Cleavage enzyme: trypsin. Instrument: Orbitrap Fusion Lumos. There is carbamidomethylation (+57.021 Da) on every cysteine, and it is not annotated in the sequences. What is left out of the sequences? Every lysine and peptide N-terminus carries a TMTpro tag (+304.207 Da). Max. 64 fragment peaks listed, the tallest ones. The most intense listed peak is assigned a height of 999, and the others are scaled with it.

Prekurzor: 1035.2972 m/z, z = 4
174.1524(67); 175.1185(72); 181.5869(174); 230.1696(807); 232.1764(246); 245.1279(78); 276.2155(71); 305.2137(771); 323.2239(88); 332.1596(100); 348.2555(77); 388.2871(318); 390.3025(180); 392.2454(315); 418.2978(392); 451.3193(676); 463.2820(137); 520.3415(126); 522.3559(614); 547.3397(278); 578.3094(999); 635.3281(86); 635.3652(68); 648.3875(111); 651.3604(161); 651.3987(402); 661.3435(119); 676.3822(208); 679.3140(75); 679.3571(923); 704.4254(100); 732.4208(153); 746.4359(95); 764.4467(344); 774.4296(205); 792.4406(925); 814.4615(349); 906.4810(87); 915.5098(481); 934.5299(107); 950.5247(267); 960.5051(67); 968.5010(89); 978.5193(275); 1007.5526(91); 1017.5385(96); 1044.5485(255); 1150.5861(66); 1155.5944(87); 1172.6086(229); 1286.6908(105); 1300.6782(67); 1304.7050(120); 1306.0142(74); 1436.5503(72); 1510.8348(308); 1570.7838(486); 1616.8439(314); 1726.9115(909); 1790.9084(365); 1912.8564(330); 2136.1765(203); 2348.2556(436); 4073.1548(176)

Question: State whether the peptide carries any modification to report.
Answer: Yes. On the peptide: oxidation on M4.

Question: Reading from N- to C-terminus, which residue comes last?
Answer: Lysine, written K.

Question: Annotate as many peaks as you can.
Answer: 451.3193 y1; 522.3559 y2; 651.3987 y3; 814.4615 y4; 915.5098 y5; 1044.5485 y6; 1172.6086 y7; 1616.8439 y11; 2136.1765 y13; 2348.2556 y15; 418.2978 b1; 547.3397 b2; 676.3822 b3; 1790.9084 b10; 1510.8348 b8-CH4SO; 1726.9115 b10-CH4SO; 390.3025 a1; 648.3875 a3; 332.1596 int(PFS); 635.3652 int(DSK); 732.4208 int(PDSK); 305.2137 whole tag

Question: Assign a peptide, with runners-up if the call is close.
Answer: LEEM[+15.9949]GFKDTDPDSKPFSLQETYEAK
How sure: confident
Competing matches: n/a

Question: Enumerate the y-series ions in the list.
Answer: y1, y2, y3, y4, y5, y6, y7, y11, y13 and y15.

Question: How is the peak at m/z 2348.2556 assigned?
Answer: The ion y15 accounts for m/z 2348.2556: the last 15 residues (PDSKPFSLQETYEAK), charge 1+.

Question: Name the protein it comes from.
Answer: Septin-6 (Septin6, Q9R1T4), residues 303 to 327; it is shared, with other genes numbering 1.